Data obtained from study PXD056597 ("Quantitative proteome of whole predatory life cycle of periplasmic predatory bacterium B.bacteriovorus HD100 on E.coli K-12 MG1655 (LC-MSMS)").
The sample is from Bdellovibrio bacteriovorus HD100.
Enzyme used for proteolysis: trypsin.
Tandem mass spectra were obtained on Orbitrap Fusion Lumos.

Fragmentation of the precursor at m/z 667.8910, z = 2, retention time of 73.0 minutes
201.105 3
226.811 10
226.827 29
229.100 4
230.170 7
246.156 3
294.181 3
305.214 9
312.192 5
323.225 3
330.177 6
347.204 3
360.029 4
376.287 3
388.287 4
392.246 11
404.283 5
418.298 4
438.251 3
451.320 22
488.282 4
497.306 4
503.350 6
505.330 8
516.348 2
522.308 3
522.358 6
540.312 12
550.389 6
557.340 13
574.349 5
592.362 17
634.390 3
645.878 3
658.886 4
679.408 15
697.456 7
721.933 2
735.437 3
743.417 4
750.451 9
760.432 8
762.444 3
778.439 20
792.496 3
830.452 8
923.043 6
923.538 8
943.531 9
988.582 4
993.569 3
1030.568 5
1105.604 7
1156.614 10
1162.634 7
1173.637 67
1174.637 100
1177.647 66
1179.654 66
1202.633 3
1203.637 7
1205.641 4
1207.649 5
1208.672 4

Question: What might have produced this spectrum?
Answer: (+304.21)-SISWPLTAR [0.99]

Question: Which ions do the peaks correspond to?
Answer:
y2	246.16
intact tag	305.21
y3-NH3	330.18
y3	347.20
b1	392.25
b2	505.33
y5-NH3	540.31
y5	557.34
b3-H2O	574.35
b3	592.36
p-H2O 2+	658.89
y6	743.42
a4	750.45
b4-H2O	760.43
b4	778.44
y7	830.45
y8	943.53
b6	988.58

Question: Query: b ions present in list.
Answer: b1, b2, b3, b4 and b6.

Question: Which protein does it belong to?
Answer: DUF58 domain-containing protein (Bd2796, Q6MJI1), residues 55 to 63.

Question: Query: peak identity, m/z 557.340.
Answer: m/z 557.340 is identified as y5, representing the last 5 residues (PLTAR), charge 1+.